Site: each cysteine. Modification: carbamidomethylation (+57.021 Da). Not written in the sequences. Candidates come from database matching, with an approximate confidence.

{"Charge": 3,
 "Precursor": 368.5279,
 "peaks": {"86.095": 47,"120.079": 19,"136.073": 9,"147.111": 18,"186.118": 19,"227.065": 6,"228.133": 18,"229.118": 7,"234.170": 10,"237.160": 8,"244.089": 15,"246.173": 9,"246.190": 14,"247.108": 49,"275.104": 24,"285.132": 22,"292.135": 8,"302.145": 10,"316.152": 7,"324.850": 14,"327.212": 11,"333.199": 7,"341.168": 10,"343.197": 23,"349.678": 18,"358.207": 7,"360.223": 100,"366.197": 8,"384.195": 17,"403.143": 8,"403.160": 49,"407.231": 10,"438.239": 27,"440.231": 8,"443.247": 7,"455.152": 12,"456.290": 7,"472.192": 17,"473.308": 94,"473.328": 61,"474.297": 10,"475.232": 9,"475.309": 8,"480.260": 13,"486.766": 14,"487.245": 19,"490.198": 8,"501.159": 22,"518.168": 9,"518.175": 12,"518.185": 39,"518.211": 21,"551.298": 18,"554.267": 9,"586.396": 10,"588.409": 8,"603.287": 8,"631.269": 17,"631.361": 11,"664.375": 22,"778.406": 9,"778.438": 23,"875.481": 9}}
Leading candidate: DICELVINK
ID confidence: favoured, 75%
Not ruled out: DICELIVNK [outside chance, 10%]
These differ by one swap of neighbours.
Peaks accounted for (first sequence):
* 473.308 = y4
* 86.095 = imm L/I
* 518.185 = b4
* 438.239 = y7++
* 147.111 = y1
* 631.269 = b5
* 586.396 = y5
* 875.481 = y7
* 237.160 = y4++
* 490.198 = a4
* 229.118 = b2
* 456.290 = y4-NH3

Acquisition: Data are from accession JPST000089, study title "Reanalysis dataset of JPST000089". Sample from Homo sapiens. Recorded for this sample: strain: TIG-120; material: dermal fibroblast cells. Cleaved with trypsin. The peptides were measured on TripleTOF 5600.